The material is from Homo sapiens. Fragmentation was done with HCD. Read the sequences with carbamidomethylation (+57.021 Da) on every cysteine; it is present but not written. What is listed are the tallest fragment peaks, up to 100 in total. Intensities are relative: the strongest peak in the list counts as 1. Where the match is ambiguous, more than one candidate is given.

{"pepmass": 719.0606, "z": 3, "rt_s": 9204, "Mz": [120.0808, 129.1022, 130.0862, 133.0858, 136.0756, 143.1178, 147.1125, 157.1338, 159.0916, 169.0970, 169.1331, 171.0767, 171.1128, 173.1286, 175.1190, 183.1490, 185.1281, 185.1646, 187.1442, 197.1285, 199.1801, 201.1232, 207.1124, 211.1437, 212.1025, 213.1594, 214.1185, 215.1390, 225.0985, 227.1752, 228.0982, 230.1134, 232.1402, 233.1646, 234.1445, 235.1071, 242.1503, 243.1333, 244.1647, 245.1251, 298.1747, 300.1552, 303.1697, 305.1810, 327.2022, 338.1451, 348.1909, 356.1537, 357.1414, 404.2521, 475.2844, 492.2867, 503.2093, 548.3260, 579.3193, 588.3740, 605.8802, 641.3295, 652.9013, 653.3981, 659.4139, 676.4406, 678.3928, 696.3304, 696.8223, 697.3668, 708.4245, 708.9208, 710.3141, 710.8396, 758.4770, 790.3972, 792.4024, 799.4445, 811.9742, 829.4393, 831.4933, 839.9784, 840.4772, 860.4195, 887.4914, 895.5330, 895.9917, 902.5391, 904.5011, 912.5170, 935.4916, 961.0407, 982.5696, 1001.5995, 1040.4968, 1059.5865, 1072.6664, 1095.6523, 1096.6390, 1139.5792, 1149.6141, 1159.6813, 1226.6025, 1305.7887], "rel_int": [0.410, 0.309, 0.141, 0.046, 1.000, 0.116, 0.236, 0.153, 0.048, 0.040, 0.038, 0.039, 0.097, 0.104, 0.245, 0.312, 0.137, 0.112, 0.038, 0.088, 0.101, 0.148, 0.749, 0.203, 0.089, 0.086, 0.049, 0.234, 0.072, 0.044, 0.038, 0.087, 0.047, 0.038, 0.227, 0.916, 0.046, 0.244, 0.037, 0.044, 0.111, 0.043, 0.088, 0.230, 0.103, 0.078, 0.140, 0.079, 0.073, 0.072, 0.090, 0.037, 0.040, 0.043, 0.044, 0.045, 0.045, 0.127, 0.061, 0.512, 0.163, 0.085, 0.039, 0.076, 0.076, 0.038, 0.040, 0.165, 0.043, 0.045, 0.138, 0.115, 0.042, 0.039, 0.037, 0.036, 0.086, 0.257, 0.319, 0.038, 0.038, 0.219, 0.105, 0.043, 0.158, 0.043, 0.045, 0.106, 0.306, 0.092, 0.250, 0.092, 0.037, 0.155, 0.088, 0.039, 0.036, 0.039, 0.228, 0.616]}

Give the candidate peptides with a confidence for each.
- YALEGSTQPLLSHVALAVASK, 99%

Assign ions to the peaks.
147.1125 y1, 234.1445 y2, 305.1810 y3, 404.2521 y4, 475.2844 y5, 588.3740 y6, 659.4139 y7, 758.4770 y8, 895.5330 y9, 982.5696 y10, 1095.6523 y11, 548.3260 y11(2+), 1305.7887 y13, 653.3981 y13(2+), 839.9784 y17(2+), 904.5011 y18(2+), 961.0407 y19(2+), 235.1071 b2, 348.1909 b3, 129.1022 y1-H2O, 130.0862 y1-NH3, 708.4245 y14-H2O(2+), 708.9208 y14-NH3(2+), 895.9917 y18-NH3(2+), 207.1124 a2, 143.1178 VA-CO internal, 157.1338 AL-CO internal, 171.1128 VA internal, 173.1286 LS-CO internal, 183.1490 PL-CO internal, 185.1281 AL internal, 199.1801 LL-CO internal, 201.1232 LS internal, 211.1437 PL internal, 212.1025 TQ-H2O internal, 215.1390 LE-CO internal, 225.0985 SH internal, 227.1752 LL internal, 230.1134 TQ internal, 242.1503 AVA internal, 243.1333 LE internal, 300.1552 LEG internal, 136.0756 immonium Y, 840.4772 y17(2+)+i

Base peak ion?
m/z 136.0756 is identified as immonium Y, representing the immonium ion of tyrosine.

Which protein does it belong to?
Rab3 GTPase-activating protein non-catalytic subunit (RAB3GAP2, Q9H2M9), residues 317 to 337.

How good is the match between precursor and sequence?
Error in ppm: -3.9 (calculated m/z 719.0634).